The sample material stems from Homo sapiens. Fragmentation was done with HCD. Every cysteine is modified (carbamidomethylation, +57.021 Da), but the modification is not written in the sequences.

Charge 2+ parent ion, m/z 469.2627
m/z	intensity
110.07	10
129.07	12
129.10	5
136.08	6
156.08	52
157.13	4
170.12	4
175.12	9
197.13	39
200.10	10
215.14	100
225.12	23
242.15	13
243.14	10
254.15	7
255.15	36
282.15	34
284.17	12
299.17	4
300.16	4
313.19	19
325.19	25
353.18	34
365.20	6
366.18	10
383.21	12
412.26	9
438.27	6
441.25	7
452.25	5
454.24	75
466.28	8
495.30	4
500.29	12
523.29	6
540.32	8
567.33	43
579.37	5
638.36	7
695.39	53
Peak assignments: 156.08 y1 +H | 255.15 y2 +V | 383.21 y3 +Q | 454.24 y4 +A | 567.33 y5 +I | 284.17 y5^2+ | 638.36 y6 +A | 695.39 y7 +G | 243.14 b2 +EI | 300.16 b3 +G | 365.20 y3-H2O | 366.18 y3-NH3 | 225.12 b2-H2O | 282.15 b3-H2O | 353.18 b4-H2O | 215.14 a2 | 129.07 internal-GA | 200.10 internal-AQ | 242.15 internal-IGA | 299.17 internal-AQV | 313.19 internal-IAQ | 412.26 internal-IAQV | 110.07 Imm-H
Proposed peptides: {"EIGAIAQVH": "tentative", "ELGAIAQVH": "tentative"}
I/L variants: identical fragment masses.
Precursor neutral mass: 936.511 Da